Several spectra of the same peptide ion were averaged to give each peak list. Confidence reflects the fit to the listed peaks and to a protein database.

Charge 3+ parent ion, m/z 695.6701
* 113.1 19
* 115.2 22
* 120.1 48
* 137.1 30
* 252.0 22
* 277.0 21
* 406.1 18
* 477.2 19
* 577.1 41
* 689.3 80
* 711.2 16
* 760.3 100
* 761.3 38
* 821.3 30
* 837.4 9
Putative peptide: EFFASM(ox)VVDAVLAIGNDDR
P(correct): 0.60
Annotated peaks: Imm-F = 120.1 | b2 = 277.0 | b3-H2O = 406.1 | b4-H2O = 477.2 | y6 = 689.3 | b6-H2O = 711.2 | y7 = 760.3 | y7 13C = 761.3

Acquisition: The sample is from Zea mays. The technique used to fragment the peptides was HCD. The fragment scans are low resolution (about ±0.5 m/z).